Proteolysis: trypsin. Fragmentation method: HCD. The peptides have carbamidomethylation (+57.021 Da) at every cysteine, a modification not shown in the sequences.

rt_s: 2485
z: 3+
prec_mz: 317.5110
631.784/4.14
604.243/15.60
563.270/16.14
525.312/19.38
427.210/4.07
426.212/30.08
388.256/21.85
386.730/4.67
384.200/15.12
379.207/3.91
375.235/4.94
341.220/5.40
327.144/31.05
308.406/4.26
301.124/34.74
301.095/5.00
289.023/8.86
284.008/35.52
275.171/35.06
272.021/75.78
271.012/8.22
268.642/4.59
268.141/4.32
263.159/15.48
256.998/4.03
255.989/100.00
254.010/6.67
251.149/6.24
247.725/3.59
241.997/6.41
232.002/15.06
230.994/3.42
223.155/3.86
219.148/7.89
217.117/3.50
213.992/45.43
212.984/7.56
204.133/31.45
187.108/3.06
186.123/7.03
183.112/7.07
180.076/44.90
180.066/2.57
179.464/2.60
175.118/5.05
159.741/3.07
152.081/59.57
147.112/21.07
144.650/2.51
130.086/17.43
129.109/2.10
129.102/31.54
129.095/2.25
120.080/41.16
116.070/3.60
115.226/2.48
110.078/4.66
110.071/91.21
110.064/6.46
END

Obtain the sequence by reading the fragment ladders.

The precursor has m/z 317.5110 and charge 3+, which gives a neutral mass of 949.511 Da.

y ladder, read from the C-terminal end, beginning with water plus a proton (19.018):
y1 147.112: +128.094 = K
y2 204.133: +57.021 = G
y3 275.171: +71.038 = A
y4 388.256: +113.085 = L/I
y5 525.312: +137.056 = H
Remaining mass between the last y ion and MH+: 425.21 = a gap that this step does not resolve

b series read N-terminus first; origin at a proton (1.007):
b1 180.076: +179.069 = H with the terminal +42.01
b2 327.144: +147.068 = F
b3 426.212: +99.068 = V
b4 563.270: +137.058 = H

The peptide that matches is (ac)-HFVHLAGK, with a calculated mass of 949.513 Da. Caveat: nothing in these steps tells L from I.

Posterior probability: 0.99
Fragment annotation: y1 at 147.112, y2 at 204.133, y3 at 275.171, y4 at 388.256, y5 at 525.312, y5²⁺ at 263.159, b1 at 180.076, b2 at 327.144, b3 at 426.212, b4 at 563.270, y1-H2O at 129.102, y1-NH3 at 130.086, y2-H2O at 186.123, y2-NH3 at 187.108, a1 at 152.081, int HL-CO at 223.155, int HL at 251.149, int HLAG at 379.207, int FVH at 384.200, Imm-H at 110.071, Imm-F at 120.080